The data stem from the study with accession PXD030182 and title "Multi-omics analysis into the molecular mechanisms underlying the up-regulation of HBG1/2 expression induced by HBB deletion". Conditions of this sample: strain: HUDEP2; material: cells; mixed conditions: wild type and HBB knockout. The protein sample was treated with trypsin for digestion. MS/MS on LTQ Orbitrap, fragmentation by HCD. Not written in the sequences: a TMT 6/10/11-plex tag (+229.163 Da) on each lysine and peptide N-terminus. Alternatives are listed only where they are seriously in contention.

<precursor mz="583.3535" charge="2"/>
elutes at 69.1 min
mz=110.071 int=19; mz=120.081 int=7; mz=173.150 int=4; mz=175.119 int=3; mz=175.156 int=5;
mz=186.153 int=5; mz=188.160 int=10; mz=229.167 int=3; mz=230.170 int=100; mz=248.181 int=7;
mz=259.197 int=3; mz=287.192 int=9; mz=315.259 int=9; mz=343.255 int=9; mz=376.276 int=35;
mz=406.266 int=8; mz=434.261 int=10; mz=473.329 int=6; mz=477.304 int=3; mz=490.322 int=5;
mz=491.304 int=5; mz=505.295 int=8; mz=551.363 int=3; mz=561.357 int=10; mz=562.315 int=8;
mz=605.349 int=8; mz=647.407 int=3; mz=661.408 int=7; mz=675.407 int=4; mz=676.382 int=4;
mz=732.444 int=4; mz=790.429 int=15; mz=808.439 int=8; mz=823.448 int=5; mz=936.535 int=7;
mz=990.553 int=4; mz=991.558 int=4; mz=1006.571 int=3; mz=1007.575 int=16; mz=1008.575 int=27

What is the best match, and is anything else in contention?
GFAGLDK
How sure: 99%
Competing matches: none close

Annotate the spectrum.
120.081 → imm(F)
230.170 → intact tag
259.197 → a1
287.192 → b1
376.276 → y1
406.266 → a2
434.261 → b2
477.304 → a3
491.304 → y2
505.295 → b3
562.315 → b4
647.407 → a5
661.408 → y4
675.407 → b5
732.444 → y5
790.429 → b6

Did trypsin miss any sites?
None.

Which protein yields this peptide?
Transport and Golgi organization protein 6 homolog (TANGO6, Q9C0B7), residues 522 to 528.